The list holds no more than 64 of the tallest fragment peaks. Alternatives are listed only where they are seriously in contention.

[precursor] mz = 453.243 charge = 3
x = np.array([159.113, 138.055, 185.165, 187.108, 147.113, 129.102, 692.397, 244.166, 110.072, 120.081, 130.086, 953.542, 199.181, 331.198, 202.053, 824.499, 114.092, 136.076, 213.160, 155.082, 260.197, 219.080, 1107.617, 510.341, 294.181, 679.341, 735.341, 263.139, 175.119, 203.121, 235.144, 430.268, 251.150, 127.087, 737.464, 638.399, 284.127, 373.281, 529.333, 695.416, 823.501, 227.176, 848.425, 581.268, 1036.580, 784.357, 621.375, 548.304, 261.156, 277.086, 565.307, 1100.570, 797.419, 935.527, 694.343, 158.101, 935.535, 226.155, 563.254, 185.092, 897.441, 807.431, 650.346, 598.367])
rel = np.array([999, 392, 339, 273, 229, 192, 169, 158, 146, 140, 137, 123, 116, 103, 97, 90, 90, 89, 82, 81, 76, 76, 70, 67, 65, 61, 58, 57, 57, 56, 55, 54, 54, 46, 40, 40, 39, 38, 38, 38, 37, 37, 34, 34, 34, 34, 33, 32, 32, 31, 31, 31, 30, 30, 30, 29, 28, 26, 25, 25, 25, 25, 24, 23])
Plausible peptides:
  SVAM[+15.9949]ESVQHLLK | 0.99
Molecular formula: C58H100N16O19S
Calculated mass: 1356.7071 Da
Explained intensity: 51%
Bond coverage: 10 of 11
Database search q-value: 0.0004
Measured neutral mass: 1356.707 Da
Stretches of unproven order: S1-V2
Annotation: [(147.113, "y1"), (260.197, "y2"), (373.281, "y3"), (510.341, "y4"), (638.399, "y5"), (737.464, "y6"), (824.499, "y7"), (953.542, "y8"), (1100.570, "y9"), (187.108, "b2"), (129.102, "y1-H2O"), (130.086, "y1-NH3"), (621.375, "y5-NH3"), (935.535, "y8-H2O"), (1036.580, "y9-CH4SO"), (1107.617, "y10-CH4SO"), (159.113, "a2"), (199.181, "int. LL-CO"), (219.080, "int. AM[+15.9949]"), (227.176, "int. LL"), (251.150, "int. HL"), (277.086, "int. M[+15.9949]E"), (110.072, "imm. H")]

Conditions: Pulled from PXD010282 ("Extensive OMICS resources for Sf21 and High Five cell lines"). Species listed for the study: Spodoptera frugiperda and Trichoplusia ni. Experimental condition: strain: Sf21; material: cells; extract: tryptic peptides, high pH reversed-phase prefractionated; method: MaxQuant Andromeda peak list, HCD FTMS. For digestion, trypsin was used. These are deconvoluted peaks, so an ion of higher charge, the precursor included, can appear at its 1+ m/z.